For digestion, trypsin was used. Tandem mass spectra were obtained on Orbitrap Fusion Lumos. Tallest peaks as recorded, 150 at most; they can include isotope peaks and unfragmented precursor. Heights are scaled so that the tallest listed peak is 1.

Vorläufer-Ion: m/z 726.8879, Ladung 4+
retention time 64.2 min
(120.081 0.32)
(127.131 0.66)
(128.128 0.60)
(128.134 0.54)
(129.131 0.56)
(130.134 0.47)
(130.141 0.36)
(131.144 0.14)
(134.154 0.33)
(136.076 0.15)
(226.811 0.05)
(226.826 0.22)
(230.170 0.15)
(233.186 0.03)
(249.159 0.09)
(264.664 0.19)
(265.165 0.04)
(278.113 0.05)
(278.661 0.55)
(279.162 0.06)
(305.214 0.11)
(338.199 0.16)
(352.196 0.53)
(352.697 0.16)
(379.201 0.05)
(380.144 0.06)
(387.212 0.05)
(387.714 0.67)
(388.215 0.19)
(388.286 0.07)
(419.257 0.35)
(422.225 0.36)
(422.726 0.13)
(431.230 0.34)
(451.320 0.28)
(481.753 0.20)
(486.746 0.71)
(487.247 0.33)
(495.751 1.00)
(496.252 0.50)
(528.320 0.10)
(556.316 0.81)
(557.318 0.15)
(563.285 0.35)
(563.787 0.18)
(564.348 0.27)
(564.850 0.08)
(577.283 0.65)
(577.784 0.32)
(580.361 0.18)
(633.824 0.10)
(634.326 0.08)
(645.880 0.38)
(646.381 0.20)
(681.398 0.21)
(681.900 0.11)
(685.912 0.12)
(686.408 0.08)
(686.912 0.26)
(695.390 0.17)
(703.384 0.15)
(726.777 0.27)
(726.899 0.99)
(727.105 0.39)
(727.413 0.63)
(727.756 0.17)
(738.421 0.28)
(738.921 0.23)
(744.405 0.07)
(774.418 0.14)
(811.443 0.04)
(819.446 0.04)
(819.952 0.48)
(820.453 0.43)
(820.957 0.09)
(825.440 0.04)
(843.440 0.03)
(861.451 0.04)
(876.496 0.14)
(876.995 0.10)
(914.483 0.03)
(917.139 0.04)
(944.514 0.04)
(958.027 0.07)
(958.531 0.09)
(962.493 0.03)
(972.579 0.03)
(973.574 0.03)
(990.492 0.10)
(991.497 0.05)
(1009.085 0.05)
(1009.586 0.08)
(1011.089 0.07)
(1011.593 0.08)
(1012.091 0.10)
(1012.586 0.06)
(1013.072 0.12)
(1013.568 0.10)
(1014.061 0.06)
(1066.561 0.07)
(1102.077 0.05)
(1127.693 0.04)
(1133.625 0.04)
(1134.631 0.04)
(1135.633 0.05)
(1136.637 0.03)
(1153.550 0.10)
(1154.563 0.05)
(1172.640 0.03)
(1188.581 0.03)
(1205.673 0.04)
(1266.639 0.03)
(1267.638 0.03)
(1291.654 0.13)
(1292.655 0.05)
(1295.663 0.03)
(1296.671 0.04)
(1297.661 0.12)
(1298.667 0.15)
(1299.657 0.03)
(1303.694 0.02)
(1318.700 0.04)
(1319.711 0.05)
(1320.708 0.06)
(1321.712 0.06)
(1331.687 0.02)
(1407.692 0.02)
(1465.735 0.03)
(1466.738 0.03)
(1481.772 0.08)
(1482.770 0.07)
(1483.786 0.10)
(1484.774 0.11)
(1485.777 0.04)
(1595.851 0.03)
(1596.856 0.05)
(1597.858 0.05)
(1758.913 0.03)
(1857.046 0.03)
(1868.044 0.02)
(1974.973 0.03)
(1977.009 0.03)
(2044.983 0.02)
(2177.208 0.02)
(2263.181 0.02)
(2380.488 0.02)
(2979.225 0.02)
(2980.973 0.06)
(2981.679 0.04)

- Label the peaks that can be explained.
  451.320 y1 | 580.361 y2 | 695.390 y3 | 1127.693 y4 | 564.348 y4(2+) | 645.880 y5(2+) | 681.398 y6(2+) | 738.421 y7(2+) | 819.952 y8(2+) | 876.496 y9(2+) | 958.027 y10(2+) | 419.257 b1 | 556.316 b2 | 278.661 b2(2+) | 703.384 b3 | 352.196 b3(2+) | 774.418 b4 | 387.714 b4(2+) | 861.451 b5 | 431.230 b5(2+) | 990.492 b6 | 495.751 b6(2+) | 1153.550 b7 | 577.283 b7(2+) | 1266.639 b8 | 633.824 b8(2+) | 811.443 y8-NH3(2+) | 379.201 b4-NH3(2+) | 843.440 b5-H2O | 422.225 b5-H2O(2+) | 486.746 b6-H2O(2+) | 528.320 a2 | 962.493 a6 | 278.113 internal YN | 380.144 internal SEY | 120.081 imm. F | 136.076 imm. Y | 305.214 cleaved tag | 127.131 reporter ion | 128.128 reporter ion | 128.134 reporter ion | 129.131 reporter ion | 130.134 reporter ion | 130.141 reporter ion | 131.144 reporter ion | 134.154 reporter ion | 279.162 b2(2+) 13C | 352.697 b3(2+) 13C | 388.215 b4(2+) 13C | 422.726 b5-H2O(2+) 13C | 487.247 b6-H2O(2+) 13C | 496.252 b6(2+) 13C | 557.318 b2 13C | 564.850 y4(2+) 13C | 577.784 b7(2+) 13C | 634.326 b8(2+) 13C | 646.381 y5(2+) 13C | 681.900 y6(2+) 13C | 738.921 y7(2+) 13C | 820.453 y8(2+) 13C | 820.957 y8(2+) 13C2 | 876.995 y9(2+) 13C | 958.531 y10(2+) 13C | 991.497 b6 13C | 1154.563 b7 13C | 1267.638 b8 13C

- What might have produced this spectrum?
  (+304.21)-NHFASEYIYNAYK(+304.21)DEK(+304.21)
P(correct): 99%